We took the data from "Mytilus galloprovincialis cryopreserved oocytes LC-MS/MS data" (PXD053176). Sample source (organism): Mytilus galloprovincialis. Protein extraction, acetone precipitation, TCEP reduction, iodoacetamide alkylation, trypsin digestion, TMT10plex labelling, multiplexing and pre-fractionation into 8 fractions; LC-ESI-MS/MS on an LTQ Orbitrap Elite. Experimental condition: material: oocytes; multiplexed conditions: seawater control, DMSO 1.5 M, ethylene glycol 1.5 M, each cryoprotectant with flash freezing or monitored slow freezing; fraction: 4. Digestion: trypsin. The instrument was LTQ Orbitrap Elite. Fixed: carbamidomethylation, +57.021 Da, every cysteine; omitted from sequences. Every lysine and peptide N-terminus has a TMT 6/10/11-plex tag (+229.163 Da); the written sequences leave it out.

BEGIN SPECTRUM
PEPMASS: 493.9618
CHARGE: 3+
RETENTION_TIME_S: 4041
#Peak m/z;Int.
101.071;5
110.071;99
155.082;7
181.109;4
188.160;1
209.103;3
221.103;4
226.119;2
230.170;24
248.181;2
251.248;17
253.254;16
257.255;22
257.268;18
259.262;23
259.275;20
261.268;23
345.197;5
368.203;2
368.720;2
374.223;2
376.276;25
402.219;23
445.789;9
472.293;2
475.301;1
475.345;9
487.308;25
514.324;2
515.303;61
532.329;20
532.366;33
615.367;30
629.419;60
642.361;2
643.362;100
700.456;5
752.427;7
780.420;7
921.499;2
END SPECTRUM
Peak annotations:
- y1, 376.28
- y2, 475.35
- y3, 532.37
- y4, 629.42
- y5, 700.46
- b1, 345.20
- b2, 402.22
- b3, 515.30
- b4, 643.36
- b5, 780.42
- a2, 374.22
- a3, 487.31
- a4, 615.37
- a5, 752.43
- int. PG, 155.08
- int. HA-CO, 181.11
- int. HA, 209.10
- int. APG, 226.12
- immonium Q, 101.07
- immonium H, 110.07
- intact tag, 230.17
Candidate: DGLQHAPGVK, near certain
PTMs: only the fixed ones | Calculated mass: 1478.8611 Da | Mass error: +1.7 ppm | Share of listed intensity explained: 74% | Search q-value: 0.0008 | Order taken from the database: none